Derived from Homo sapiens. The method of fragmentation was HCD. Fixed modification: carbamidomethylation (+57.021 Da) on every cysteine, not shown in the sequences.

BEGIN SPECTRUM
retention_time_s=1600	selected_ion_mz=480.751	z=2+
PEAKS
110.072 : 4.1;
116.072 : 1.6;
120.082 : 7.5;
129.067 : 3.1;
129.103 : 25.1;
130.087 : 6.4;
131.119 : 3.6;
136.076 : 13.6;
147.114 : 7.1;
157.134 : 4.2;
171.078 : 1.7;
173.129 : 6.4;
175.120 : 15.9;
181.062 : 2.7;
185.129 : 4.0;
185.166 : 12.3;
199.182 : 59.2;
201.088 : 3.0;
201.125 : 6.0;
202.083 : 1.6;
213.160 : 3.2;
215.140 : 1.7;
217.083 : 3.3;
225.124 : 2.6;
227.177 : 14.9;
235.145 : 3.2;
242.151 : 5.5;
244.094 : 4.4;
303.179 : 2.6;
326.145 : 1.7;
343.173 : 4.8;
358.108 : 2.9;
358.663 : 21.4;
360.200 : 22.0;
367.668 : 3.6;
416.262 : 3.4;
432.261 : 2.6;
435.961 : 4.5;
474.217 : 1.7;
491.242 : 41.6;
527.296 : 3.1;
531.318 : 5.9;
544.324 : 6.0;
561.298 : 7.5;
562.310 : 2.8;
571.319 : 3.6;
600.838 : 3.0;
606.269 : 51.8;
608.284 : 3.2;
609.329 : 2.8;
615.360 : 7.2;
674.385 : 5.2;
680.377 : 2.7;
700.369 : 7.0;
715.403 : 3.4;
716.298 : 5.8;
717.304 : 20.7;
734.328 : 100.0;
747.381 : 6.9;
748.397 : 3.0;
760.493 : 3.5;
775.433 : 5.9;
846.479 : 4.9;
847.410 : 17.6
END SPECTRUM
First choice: LLQDMGQR
Match probability: 99%
Chemical formula: C39H69N13O13S
Monoisotopic mass: 959.4859 Da
Matched intensity: 62%
Precursor neutral mass: 959.487 Da
Matched peaks:
175.120 → y1
199.182 → a2
227.177 → b2
242.151 → int(LQ)
244.094 → int(QD)
303.179 → y2
343.173 → y3-NH3
358.663 → y6-H2O^2
360.200 → y3
367.668 → y6^2
474.217 → y4-NH3
491.242 → y4
606.269 → y5
717.304 → y6-NH3
734.328 → y6
847.410 → y7